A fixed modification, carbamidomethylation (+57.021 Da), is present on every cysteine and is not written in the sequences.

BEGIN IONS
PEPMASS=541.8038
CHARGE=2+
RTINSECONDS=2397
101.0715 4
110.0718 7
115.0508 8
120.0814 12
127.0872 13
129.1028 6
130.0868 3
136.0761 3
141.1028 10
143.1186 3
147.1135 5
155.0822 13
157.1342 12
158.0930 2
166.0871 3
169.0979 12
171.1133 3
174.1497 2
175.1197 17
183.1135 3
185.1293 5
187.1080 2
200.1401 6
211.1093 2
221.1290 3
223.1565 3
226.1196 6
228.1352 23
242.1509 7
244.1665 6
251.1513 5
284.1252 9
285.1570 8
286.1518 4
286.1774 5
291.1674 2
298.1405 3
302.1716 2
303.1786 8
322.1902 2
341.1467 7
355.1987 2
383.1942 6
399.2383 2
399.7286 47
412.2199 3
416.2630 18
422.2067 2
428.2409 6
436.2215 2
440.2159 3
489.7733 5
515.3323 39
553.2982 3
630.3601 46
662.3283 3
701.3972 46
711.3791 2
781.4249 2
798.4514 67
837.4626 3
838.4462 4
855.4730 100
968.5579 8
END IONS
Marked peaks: y1 (175.12) | y2 (303.18) | y3 (416.26) | y4 (515.33) | y5 (630.36) | y6 (701.40) | y7 (798.45) | y7++ (399.73) | y8 (855.47) | y8++ (428.24) | y9 (968.56) | b1 (115.05) | b2 (228.14) | b3 (285.16) | y1-NH3 (158.09) | y2-NH3 (286.15) | y3-NH3 (399.24) | y7-NH3 (781.42) | y8-H2O (837.46) | y8-NH3 (838.45) | a2 (200.14) | GP-CO internal (127.09) | PA-CO internal (141.10) | IG-CO internal (143.12) | GP internal (155.08) | PA internal (169.10) | IG internal (171.11) | GPA internal (226.12) | IQ internal (242.15) | PAD internal (284.13) | GPAD internal (341.15) | PADV internal (383.19) | imm(Q) (101.07)
Call: (+43.01)-AIGPADVIQR (very strong, 99%)
Mods: carbamylation on the N-terminus
Elemental formula: C46H79N15O15
Monoisotopic mass: 1081.5880 Da
Precursor mass error: +4.7 ppm
Matched intensity: 82%
Cleavages seen: 9 of 9
Protein: Probable imidazolonepropionase (AMDHD1, Q96NU7)
Residues: 52-61
Organism: Homo sapiens
Measured neutral mass: 1081.593 Da
Order not shown by the fragments: none

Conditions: Organism(s): Homo sapiens. Protease: trypsin. Fragmentation used: HCD.